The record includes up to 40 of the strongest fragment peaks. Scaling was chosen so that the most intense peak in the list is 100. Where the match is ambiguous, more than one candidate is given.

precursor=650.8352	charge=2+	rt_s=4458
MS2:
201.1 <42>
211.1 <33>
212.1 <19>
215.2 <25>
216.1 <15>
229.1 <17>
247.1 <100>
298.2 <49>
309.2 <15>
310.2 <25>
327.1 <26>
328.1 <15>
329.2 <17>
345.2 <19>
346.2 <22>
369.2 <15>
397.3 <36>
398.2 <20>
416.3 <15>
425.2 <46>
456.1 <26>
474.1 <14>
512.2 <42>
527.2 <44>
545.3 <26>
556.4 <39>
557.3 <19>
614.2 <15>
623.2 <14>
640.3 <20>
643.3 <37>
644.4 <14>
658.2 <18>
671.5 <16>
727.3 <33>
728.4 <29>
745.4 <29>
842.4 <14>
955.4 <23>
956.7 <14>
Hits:
- ESQEALSPLVDL | confident, 99%
PTMs: none | Calculated mass: 1299.6558 Da | Precursor error: +0.0 ppm | Backbone bonds with an ion: 8 of 11 | Observed mass: 1299.656 Da | Termini: one end was not made by the enzyme
Peak labels: y2 at 247.1 | b5-18 at 527.2 | y5 at 556.4 | y6 at 643.3 | b7-18 at 727.3 | b7 at 745.4 | b3-18 at 327.1 | b4-18 at 456.1 | b5 at 545.3 | b9 at 955.4 | y3 at 346.2 | b6-18 at 640.3 | y5+i at 557.3 | b3 at 345.2 | b6 at 658.2 | y2-18 at 229.1 | b8 at 842.4 | b4 at 474.1 | y6+i at 644.4

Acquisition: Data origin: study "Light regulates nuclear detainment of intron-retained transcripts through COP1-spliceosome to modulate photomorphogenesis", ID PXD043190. The origin of the sample is Arabidopsis thaliana. Conditions of this sample: genotype: DCS6 overexpression (YFP tag); treatment: immunoprecipitation bait DCS6 (YFP tag). The proteins had been digested by trypsin. Acquisition: HCD on Orbitrap Fusion. The fragment scans are low resolution (about ±0.5 m/z).